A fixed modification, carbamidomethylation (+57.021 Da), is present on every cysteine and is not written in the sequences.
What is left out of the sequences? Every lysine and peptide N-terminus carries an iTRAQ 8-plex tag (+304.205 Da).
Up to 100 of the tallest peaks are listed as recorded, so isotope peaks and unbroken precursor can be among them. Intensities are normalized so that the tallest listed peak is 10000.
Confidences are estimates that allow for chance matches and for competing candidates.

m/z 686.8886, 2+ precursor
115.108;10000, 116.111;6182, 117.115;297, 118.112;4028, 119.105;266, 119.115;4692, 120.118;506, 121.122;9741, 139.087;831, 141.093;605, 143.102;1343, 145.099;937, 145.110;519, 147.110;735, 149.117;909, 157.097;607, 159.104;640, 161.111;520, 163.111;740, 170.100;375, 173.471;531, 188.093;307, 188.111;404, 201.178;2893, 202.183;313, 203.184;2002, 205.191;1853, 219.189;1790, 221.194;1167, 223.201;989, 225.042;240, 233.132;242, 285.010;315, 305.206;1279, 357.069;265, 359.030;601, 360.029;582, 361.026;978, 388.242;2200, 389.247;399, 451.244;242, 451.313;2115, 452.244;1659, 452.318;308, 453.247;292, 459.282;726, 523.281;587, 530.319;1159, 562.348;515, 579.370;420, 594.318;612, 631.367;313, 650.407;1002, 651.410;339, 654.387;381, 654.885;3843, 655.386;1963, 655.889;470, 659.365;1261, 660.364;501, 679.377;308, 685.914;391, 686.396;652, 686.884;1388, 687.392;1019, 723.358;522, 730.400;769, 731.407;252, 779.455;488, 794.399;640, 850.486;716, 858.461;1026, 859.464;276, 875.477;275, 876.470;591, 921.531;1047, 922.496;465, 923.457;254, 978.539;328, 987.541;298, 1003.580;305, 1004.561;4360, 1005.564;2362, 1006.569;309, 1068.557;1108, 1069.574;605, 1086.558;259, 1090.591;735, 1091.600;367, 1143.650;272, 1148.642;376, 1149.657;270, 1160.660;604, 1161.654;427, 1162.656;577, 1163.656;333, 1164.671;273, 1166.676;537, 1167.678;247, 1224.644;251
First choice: M[Oxidation]AAEAQK
Est. probability: 99%
Modified residues: oxidation on M1
Calculated monoisotopic mass: 1371.7642 Da
Error: -1.1 ppm
Bond coverage: 6 of 6
Measured neutral mass: 1371.763 Da
Assignments:
reporter ion 115.108
reporter ion 121.122
reporter ion 116.111
reporter ion 119.115
reporter ion 118.112
p-CH4SO 2+ 654.885
y1 451.313
p-CH4SO 2+ M+1 655.386
b1 452.244
p 2+ 686.884
b4-CH4SO 659.365
b3-CH4SO 530.319
y6 921.531
b6-CH4SO 858.461
p 2+ M+1 687.392
y3 650.407
b5-CH4SO 730.400
b2-CH4SO 459.282
y5 850.486
b5 794.399
b3 594.318
b2 523.281
b4 723.358
y2-NH3 562.348
reporter ion 120.118
b4-CH4SO M+1 660.364
y4 779.455
p-CH4SO 2+ M+2 655.889
y2 579.370
y3 M+1 651.410
y1 M+1 452.318
reporter ion 117.115
b1 M+1 453.247
b6-CH4SO M+1 859.464
reporter ion 119.105
b5-CH4SO M+1 731.407

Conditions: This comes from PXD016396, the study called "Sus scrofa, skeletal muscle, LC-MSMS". The sample is from Sus scrofa domesticus. Sample details: run type: fraction series; strain: Duroc x Landrace x Large White crossbred; material: longissimus dorsi skeletal muscle; multiplexed diets: control (1.31% lysine), lysine deficiency (0.83% lysine), lysine rescue, pooled reference; fraction: 8. Proteolytic enzyme: trypsin. The fragmentation method was HCD, and the measurements were made on Orbitrap Fusion.